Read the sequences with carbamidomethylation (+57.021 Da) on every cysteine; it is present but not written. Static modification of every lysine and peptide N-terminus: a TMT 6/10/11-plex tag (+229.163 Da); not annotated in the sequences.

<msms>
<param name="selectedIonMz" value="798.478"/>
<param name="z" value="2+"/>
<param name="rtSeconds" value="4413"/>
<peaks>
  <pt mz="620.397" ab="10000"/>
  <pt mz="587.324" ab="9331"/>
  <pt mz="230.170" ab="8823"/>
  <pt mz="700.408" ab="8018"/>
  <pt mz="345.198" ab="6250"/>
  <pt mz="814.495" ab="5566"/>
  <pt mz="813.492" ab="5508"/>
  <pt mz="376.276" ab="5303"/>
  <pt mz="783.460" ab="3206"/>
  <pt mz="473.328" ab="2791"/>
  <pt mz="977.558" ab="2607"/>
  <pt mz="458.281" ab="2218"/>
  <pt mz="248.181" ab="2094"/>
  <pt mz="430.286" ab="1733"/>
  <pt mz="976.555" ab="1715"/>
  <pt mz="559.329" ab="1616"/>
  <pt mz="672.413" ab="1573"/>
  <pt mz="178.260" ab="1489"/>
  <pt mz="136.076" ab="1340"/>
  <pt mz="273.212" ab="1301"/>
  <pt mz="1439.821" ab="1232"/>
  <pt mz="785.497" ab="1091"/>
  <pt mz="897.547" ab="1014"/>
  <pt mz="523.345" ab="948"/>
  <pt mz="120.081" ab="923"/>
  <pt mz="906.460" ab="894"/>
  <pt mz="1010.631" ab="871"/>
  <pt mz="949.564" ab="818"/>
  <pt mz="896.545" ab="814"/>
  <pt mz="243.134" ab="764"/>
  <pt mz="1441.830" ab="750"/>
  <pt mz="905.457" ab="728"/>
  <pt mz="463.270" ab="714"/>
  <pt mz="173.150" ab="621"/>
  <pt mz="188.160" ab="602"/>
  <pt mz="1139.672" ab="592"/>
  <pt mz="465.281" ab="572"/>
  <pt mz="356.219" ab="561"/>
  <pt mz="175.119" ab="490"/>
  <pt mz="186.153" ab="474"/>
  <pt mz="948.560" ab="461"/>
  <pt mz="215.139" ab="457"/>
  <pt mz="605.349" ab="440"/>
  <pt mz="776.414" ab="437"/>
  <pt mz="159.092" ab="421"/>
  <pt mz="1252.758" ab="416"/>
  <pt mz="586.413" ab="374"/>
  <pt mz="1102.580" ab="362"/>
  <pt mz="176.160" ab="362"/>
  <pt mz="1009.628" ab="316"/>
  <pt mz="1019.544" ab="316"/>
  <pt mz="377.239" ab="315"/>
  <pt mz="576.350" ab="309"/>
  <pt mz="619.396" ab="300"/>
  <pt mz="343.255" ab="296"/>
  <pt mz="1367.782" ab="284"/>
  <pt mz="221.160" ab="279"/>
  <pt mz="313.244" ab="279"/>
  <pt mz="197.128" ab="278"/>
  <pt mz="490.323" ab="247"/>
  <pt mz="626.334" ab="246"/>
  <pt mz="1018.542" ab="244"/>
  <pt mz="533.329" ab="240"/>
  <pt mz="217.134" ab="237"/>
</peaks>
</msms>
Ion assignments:
120.08,Imm-F
136.08,Imm-Y
215.14,int(IE-CO)
230.17,whole tag
243.13,int(IE)
345.20,b(1)
356.22,int(IEL)
376.28,y(1)
430.29,a(2)
458.28,b(2)
523.35,y(2)
559.33,a(3)
587.32,b(3)
620.40,y(3)
672.41,a(4)
700.41,b(4)
783.46,y(4)
785.50,a(5)
813.49,b(5)
814.50,b(5) isotope
896.55,y(5)
948.56,a(6)
976.56,b(6)
1009.63,y(6)
Sequence: DIELLYPFK
How sure: 99%
Modified residues: only the fixed ones
Intensity explained: 74%
Bonds covered: 8 of 8
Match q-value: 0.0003
Precursor neutral mass: 1594.941 Da
Likely also present: FLDGNELTLADCNLLPK [z=3] - y(2) 473.33, b(2) 490.32, y(3) 586.41, b(3) 605.35, b(5) 776.41, b(6) 905.46, b(7) 1018.54

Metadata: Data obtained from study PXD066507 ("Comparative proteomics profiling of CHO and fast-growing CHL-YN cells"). The specimen is from Cricetulus griseus. Recorded for this sample: tmt channels: CHO-K1-IgG cells, CHL-YN-IgG cells, lung tissue (triplicates); fraction: 12. The proteins were cleaved with trypsin. Acquisition details: instrument Orbitrap Fusion Lumos, fragmentation HCD.